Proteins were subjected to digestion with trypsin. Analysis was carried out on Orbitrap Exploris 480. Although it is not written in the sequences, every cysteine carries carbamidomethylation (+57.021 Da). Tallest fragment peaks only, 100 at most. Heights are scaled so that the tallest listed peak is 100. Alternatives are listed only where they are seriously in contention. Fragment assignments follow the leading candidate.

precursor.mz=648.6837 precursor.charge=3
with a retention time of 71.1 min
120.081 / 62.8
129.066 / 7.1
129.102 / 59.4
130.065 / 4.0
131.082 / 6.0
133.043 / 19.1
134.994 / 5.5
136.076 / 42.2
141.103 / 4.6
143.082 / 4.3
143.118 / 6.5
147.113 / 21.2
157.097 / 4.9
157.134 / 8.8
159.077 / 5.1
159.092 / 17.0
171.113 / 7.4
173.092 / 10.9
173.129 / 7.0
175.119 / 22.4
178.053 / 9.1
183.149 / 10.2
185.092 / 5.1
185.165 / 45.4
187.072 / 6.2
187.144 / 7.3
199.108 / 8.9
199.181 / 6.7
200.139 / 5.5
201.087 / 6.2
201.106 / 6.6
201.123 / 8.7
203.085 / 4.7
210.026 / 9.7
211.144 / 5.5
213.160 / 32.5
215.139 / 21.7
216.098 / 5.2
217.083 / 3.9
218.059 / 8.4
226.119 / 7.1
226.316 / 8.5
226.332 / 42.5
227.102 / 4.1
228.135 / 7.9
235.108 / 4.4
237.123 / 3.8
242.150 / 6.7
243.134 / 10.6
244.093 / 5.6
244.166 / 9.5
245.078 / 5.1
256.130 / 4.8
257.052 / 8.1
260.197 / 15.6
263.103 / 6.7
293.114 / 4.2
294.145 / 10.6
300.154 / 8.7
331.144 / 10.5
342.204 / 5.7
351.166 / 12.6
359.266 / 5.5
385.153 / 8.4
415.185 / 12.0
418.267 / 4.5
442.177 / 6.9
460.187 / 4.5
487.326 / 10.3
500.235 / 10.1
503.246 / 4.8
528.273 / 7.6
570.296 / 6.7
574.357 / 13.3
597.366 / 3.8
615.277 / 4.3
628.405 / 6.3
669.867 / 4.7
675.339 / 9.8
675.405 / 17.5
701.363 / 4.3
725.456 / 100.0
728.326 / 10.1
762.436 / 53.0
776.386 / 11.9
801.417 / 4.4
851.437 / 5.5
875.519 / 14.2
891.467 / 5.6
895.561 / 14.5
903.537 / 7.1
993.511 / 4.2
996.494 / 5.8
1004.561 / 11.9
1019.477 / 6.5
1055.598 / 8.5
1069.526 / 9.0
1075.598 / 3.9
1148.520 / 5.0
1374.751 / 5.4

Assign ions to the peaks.
y_1+ +K at 147.113, y_2+ +L at 260.197, y_3+ +V at 359.266, y_5+ +GA at 487.326, y_5++ at 244.166, y_6+ +S at 574.357, y_7+ +T at 675.405, y_8+ +S at 762.436, y_9+ +I at 875.519, y_10+ +E at 1004.561, y_11+ +A at 1075.598, y_14+ +PTT at 1374.751, b_2+ +VL at 213.160, b_3+ +E at 342.204, b_5+ +PM at 570.296, b_10+ at 1069.526, y_1-H2O+ at 129.102, b_8-H2O+ at 851.437, a_2+ at 185.165, SGA internal at 216.098, GAV internal at 228.135, PTT internal at 300.154, PTTAE internal at 500.235

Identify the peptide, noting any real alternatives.
VLEPMPTTAEISTSGAVLK [0.99]

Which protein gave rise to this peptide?
Contactin-1 (Cntn1, Q63198), residues 278 to 296.

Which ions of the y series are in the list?
y1, y2, y3, y5, y6, y7, y8, y9, y10, y11 and y14.

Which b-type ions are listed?
b2, b3, b5 and b10.

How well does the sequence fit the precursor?
Theoretical m/z = 648.6835, thus error = +0.4 ppm.